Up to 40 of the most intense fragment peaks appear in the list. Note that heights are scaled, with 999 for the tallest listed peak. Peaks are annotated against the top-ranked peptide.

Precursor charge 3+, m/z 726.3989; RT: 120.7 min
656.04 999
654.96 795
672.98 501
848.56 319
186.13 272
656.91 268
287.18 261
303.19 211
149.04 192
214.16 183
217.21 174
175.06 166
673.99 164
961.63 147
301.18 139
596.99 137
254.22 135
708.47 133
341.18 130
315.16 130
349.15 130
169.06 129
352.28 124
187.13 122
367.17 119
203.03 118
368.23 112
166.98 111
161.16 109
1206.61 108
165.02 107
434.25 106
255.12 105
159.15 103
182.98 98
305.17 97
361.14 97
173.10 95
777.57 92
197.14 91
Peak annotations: 175.06 -> y1 +R, 303.19 -> y3 +GA, 434.25 -> y4 +M, 777.57 -> y7 +MVL, 848.56 -> y8 +A, 961.63 -> y9 +L, 1206.61 -> y12 +SSA, 214.16 -> b2 +NV, 361.14 -> b3 +F, 197.14 -> b2-NH3, 186.13 -> a2
Best candidate: NVFISPLSISSALAMVLMGAR, leaning; else NVFISPLSLSSALAMVLMGAR, doubtful

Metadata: Proteins were subjected to digestion with trypsin. Fragmentation | HCD. The fragment scans are low resolution (about ±0.5 m/z).